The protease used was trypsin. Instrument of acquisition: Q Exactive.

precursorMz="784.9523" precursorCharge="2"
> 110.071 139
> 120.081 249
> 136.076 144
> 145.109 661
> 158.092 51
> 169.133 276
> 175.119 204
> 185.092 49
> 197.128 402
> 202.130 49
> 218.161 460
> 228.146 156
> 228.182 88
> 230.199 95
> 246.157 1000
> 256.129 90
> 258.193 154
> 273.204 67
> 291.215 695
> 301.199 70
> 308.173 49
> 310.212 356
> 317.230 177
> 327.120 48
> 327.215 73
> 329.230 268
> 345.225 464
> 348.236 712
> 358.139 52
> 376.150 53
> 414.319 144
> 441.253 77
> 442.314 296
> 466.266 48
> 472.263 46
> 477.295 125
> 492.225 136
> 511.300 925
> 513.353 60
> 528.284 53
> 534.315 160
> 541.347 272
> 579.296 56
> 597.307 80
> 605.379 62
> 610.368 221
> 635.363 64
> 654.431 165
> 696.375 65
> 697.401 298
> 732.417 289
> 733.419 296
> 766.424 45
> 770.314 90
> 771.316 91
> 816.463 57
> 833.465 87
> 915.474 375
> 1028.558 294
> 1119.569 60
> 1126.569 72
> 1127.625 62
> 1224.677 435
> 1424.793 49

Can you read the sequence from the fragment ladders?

Precursor record: m/z 784.9523 | charge 2+ | neutral mass 1567.890 Da.

From a start of water plus a proton (19.018), the y ions read from the C-terminal end:
y1 291.215: +272.197 = K(+144.10)
y2 348.236: +57.021 = G
y3 511.300: +163.064 = Y
y4 610.368: +99.068 = V
y5 697.401: +87.033 = S
y7 915.474: +218.073 = a gap consistent with A + M(+15.99), or M + S
y8 1028.558: +113.084 = L/I
y9 1127.625: +99.067 = V
y10 1224.677: +97.052 = P
MH+ minus the last y ion: 344.22 = a gap consistent with L/I + S, or T + V, after taking off the terminal +144.10

We read the b series from the N-terminus, starting from a proton (1.007):
b1 246.157: +245.150 = T with the terminal +144.10
b2 345.225: +99.068 = V
b4 541.347: +196.122 = a gap consistent with P + V
b5 654.431: +113.084 = L/I

Together the steps give [iTRAQ4plex]-TVPVL[gap 218.073]SVYGK[iTRAQ4plex], with each open stretch written as its mass. Read L as L or I.

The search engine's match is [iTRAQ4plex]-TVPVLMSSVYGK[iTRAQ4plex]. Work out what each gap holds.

MS weighs 218.073, for the gap of 218.073.
The whole peptide comes to 1567.889 Da, against 1567.890 measured.

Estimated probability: 99%
Fragment ions: 291.215 [y1+], 348.236 [y2+], 511.300 [y3+], 610.368 [y4+], 697.401 [y5+], 915.474 [y7+], 1028.558 [y8+], 1127.625 [y9+], 1224.677 [y10+], 246.157 [b1+], 345.225 [b2+], 541.347 [b4+], 654.431 [b5+], 273.204 [y1-H2O+], 766.424 [y6-H2O+], 327.215 [b2-H2O+], 218.161 [a1+], 317.230 [a2+], 513.353 [a4+], 169.133 [int. VP-CO], 197.128 [int. VP], 310.212 [int. PVL], 441.253 [int. PVLM], 528.284 [int. PVLMS], 136.076 [immonium Y], 145.109 [tag ion]